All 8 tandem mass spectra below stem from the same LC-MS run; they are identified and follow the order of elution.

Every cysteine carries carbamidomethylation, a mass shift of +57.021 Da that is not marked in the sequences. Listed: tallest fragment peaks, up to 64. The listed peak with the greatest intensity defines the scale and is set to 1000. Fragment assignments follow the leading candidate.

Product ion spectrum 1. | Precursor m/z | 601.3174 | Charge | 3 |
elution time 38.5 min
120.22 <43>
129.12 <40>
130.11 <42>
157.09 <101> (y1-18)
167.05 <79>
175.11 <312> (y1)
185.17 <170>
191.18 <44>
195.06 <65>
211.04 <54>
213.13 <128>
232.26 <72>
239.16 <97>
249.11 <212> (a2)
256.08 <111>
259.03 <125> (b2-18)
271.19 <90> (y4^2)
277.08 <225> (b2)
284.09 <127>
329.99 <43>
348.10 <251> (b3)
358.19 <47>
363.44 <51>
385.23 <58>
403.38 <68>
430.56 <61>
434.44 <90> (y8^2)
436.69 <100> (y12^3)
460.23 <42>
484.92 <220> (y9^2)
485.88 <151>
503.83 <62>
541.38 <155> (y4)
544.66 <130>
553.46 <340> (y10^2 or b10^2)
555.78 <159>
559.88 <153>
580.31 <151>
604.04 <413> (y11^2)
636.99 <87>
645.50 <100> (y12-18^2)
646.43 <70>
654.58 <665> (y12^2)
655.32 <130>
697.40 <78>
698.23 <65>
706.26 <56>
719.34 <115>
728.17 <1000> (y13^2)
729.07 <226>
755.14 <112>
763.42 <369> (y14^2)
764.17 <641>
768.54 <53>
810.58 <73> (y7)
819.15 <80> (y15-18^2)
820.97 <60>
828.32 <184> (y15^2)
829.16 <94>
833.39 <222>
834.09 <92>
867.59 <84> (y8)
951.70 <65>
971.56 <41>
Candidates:
1) M[+15.9949]EAFTTHTGIGVPLRR (confidence 99%)

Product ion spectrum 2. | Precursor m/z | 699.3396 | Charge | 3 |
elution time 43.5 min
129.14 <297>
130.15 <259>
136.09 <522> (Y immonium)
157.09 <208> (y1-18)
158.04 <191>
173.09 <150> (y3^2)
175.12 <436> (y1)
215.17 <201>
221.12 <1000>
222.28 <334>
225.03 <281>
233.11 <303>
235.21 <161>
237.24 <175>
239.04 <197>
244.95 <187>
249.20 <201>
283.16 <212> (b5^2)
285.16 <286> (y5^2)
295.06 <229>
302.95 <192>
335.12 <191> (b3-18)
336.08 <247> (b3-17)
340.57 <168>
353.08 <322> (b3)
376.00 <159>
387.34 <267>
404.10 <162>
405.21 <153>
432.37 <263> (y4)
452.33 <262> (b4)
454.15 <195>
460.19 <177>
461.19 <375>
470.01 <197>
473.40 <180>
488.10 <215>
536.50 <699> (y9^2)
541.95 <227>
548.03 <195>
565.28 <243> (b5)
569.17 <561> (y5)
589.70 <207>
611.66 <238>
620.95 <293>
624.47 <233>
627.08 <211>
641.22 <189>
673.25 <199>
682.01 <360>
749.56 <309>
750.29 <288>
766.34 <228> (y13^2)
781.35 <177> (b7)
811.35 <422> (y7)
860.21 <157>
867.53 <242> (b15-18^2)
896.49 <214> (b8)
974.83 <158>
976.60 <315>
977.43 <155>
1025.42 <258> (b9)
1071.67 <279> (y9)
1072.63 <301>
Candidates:
1) SQHVLDTDEPYLEHSGLR (confidence 99%)

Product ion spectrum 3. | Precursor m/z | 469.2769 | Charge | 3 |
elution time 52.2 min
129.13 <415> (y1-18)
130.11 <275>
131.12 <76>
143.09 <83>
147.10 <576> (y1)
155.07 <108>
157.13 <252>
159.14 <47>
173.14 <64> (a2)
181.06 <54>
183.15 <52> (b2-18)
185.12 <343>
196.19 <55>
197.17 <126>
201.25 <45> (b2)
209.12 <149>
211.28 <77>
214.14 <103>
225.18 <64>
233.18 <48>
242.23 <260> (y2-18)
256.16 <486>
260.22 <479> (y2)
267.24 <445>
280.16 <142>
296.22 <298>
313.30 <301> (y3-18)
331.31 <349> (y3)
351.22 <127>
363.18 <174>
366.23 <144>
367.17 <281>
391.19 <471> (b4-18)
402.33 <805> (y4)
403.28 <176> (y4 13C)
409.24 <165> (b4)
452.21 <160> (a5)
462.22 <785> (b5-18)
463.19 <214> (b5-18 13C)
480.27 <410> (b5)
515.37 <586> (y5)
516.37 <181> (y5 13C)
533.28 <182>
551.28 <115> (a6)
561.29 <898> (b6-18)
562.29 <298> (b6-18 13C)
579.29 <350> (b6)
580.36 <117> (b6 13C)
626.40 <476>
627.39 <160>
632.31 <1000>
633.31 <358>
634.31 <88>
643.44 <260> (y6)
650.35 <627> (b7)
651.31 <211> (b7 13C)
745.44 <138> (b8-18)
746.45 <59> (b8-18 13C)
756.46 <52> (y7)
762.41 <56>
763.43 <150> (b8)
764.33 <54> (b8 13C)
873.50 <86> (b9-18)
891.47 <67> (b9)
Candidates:
1) EAAHAVALQIAALK (confidence 99%)

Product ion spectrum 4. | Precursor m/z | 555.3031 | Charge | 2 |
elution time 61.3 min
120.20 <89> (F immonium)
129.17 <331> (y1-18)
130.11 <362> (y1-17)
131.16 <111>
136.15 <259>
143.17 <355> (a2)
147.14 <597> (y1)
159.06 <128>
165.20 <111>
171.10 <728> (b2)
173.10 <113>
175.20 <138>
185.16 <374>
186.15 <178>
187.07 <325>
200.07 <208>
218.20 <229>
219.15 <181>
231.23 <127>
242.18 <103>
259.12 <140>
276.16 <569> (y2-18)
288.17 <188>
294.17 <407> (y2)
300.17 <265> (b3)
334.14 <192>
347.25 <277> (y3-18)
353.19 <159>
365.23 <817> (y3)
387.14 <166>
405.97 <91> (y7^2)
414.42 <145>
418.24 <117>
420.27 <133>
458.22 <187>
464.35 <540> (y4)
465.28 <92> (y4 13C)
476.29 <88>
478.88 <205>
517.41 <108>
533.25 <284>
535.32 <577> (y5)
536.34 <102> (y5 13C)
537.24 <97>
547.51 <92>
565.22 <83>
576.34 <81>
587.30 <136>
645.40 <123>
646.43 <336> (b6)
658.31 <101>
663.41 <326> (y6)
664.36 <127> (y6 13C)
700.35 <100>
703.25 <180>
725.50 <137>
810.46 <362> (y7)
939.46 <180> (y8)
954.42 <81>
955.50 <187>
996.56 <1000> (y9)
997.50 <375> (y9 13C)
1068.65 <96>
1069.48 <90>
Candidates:
1) IGEFQAVAFK (confidence 99%)

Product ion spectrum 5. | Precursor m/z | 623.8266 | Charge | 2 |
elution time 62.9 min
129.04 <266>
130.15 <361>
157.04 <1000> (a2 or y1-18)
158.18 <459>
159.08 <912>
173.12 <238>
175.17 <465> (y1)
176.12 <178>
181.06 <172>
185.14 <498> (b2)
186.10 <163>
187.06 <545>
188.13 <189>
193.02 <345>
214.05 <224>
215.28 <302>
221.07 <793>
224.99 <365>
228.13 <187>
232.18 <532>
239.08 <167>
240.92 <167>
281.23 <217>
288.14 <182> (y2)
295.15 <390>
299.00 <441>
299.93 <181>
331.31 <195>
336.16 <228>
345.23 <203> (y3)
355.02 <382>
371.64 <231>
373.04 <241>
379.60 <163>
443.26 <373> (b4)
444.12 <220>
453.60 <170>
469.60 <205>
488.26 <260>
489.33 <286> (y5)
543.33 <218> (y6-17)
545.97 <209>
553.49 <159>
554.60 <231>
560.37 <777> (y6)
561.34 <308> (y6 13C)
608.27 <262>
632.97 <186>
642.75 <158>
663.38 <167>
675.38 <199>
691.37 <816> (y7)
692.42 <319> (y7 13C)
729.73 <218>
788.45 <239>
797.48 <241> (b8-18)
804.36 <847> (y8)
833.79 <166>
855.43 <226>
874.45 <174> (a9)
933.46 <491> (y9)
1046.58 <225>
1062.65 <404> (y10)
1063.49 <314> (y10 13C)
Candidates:
1) AIEELMAGSGLR (confidence 99%)

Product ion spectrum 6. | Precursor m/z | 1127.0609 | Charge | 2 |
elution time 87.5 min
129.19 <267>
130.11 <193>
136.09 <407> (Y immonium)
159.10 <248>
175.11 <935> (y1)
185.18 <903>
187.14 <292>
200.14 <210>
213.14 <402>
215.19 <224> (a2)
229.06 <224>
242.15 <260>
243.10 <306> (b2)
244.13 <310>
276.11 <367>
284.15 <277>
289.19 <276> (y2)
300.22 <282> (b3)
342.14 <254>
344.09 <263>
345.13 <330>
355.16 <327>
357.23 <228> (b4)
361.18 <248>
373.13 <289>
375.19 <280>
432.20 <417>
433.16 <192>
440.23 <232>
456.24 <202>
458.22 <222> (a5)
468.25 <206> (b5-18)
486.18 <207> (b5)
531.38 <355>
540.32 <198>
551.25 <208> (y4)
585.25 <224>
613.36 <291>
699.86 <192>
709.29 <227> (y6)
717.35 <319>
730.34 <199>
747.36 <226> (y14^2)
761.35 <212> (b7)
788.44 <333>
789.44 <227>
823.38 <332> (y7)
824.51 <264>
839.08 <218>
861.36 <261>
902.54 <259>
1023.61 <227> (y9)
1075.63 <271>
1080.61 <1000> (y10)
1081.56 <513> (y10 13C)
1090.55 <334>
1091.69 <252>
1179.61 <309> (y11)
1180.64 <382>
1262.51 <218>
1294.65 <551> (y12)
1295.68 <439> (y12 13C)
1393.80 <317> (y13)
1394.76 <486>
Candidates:
1) LEGGEFQVVDVGSLNGTYVNR (confidence 99%)

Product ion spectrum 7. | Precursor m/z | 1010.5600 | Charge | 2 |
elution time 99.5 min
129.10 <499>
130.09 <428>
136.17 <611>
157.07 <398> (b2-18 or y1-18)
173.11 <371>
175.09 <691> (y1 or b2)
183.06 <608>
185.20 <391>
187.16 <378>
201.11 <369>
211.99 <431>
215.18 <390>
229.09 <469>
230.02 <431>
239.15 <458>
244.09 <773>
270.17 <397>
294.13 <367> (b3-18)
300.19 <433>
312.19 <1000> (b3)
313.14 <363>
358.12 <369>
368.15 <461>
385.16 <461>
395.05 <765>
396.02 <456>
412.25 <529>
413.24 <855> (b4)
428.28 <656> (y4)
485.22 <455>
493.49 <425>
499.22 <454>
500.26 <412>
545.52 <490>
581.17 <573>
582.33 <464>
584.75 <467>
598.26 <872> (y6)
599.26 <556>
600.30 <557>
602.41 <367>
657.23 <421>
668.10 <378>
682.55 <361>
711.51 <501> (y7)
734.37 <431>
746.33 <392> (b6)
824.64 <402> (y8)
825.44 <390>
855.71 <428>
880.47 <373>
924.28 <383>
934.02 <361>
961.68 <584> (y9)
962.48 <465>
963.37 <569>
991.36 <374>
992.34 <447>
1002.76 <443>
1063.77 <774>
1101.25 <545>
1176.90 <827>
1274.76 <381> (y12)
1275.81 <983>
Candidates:
1) SSHTWFVLTHLLGLPGVR (confidence 99%)

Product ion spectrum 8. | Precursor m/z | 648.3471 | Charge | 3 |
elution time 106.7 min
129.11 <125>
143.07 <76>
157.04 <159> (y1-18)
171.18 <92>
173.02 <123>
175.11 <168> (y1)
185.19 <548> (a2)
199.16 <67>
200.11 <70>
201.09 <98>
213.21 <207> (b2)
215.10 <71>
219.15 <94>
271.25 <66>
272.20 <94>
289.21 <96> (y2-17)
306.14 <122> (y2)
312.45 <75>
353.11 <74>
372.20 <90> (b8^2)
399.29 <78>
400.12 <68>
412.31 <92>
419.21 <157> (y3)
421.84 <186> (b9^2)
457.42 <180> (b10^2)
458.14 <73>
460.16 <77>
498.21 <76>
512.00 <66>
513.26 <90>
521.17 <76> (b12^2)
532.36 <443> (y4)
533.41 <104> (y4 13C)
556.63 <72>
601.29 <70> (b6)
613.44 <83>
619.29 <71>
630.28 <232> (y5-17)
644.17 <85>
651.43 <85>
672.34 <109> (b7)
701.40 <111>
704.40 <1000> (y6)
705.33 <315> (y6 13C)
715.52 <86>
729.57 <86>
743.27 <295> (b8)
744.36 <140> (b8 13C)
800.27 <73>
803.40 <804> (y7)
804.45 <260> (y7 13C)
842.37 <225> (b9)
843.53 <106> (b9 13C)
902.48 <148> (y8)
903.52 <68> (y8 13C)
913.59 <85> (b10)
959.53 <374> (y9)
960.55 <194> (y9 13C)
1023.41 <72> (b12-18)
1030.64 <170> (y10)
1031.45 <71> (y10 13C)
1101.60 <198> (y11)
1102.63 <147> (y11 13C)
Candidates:
1) IVDDTGAAVAAGVVGDLLMR (confidence 99%)

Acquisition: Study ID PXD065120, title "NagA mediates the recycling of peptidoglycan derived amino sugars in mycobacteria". organism=Mycolicibacterium smegmatis. Cells grown in 7H9 to OD600 0.8, lysed by lysozyme, bead-beating and sonication; proteins run briefly on SDS-PAGE, in-gel trypsin digestion; nanoLC on Orbitrap Fusion, HCD, label-free. Experimental condition: material: whole cells; medium: Middlebrook 7H9; time: mid-exponential phase (OD600 0.8); genotype: nagA deletion mutant. The peptides come from proteins digested with trypsin. Data acquired on Orbitrap Fusion. MS2 resolution: low (0.5 m/z tolerance).